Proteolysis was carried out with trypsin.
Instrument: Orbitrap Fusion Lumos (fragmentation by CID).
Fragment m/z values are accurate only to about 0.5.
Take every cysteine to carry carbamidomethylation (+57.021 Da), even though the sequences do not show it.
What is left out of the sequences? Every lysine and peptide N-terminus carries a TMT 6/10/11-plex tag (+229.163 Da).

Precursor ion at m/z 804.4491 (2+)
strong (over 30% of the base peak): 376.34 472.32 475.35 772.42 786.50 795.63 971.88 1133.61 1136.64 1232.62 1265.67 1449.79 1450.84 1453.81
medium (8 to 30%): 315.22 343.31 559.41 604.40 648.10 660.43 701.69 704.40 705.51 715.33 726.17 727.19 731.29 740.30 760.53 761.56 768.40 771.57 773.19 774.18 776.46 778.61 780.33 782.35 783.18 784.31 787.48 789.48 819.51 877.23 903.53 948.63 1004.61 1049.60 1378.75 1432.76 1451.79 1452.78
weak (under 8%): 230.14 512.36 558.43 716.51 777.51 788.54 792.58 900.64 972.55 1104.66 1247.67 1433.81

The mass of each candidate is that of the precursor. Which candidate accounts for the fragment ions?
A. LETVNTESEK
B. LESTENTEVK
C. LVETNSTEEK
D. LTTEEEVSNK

Candidate B. Matched b and y ions by option: 7 for A, 18 for B, 5 for C and 4 for D.

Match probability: 0.99
Peak labels: 376.34 [y1] | 475.35 [y2] | 604.40 [y3] | 705.51 [y4] | 819.51 [y5] | 948.63 [y6] | 1049.60 [y7] | 1136.64 [y8] | 1265.67 [y9] | 343.31 [b1] | 472.32 [b2] | 559.41 [b3] | 660.43 [b4] | 789.48 [b5] | 903.53 [b6] | 1004.61 [b7] | 1133.61 [b8] | 1232.62 [b9] | 1247.67 [y9-H2O] | 315.22 [a1] | 795.63 [precursor-H2O++]